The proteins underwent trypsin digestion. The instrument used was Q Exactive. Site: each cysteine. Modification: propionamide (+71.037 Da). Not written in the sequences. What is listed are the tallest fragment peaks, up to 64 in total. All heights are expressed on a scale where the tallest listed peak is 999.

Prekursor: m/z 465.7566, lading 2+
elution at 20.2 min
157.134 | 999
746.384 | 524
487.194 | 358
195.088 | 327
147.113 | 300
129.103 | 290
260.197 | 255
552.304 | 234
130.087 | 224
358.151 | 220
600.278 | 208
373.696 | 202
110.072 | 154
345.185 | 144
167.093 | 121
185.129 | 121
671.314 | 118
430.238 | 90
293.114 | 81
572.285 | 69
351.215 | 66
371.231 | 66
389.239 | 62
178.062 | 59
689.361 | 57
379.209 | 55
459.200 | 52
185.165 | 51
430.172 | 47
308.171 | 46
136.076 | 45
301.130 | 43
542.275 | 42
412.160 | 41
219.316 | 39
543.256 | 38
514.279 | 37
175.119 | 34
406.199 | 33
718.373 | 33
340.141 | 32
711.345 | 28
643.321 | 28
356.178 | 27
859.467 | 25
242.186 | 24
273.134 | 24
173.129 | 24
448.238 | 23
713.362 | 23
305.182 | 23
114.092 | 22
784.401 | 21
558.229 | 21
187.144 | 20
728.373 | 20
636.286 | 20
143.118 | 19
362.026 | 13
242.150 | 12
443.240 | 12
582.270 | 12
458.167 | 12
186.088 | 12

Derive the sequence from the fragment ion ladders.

Precursor record: m/z 465.7566 | charge 2+ | neutral mass 929.499 Da.

y series from the C-terminal end, starting value H2O + H+ (19.018):
y1 147.113: +128.095 = K
y2 260.197: +113.084 = L/I
y3 389.239: +129.042 = E
y4 552.304: +163.065 = Y
y5 689.361: +137.057 = H
y6 746.384: +57.023 = G
y7 859.467: +113.083 = L/I
What remains between the final y ion and the whole peptide (MH+)? 71.04 = A

b ladder, starting at 1.007 for a proton, read from the N-terminus:
b2 185.129: +184.122 = a gap consistent with A + L/I
b3 242.150: +57.021 = G
b4 379.209: +137.059 = H
b5 542.275: +163.066 = Y
b6 671.314: +129.039 = E
b7 784.401: +113.087 = L/I
(MH+ - H2O) less the final b ion: 128.09 = K

The peptide matched here is AIGHYELK; its mass is calculated as 929.497 Da. The ladders do not distinguish L from I.

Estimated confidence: secure
Matched peaks: 147.11 = y1 +K, 260.20 = y2 +L, 389.24 = y3 +E, 552.30 = y4 +Y, 689.36 = y5 +H, 345.19 = y5++, 746.38 = y6 +G, 373.70 = y6++, 859.47 = y7 +I, 430.24 = y7++, 185.13 = b2 +AI, 242.15 = b3 +G, 379.21 = b4 +H, 542.28 = b5 +Y, 671.31 = b6 +E, 784.40 = b7 +L, 129.10 = y1-H2O, 130.09 = y1-NH3, 242.19 = y2-H2O, 371.23 = y3-H2O, 728.37 = y6-H2O, 157.13 = a2, 351.22 = a4, 514.28 = a5, 643.32 = a6, 167.09 = GH-CO internal, 195.09 = GH internal, 273.13 = HY-CO internal, 293.11 = YE internal, 301.13 = HY internal, 308.17 = IGH internal, 358.15 = GHY internal, 406.20 = YEL internal, 412.16 = HYE-H2O internal, 430.17 = HYE internal, 487.19 = GHYE internal, 543.26 = HYEL internal, 110.07 = imm. H, 136.08 = imm. Y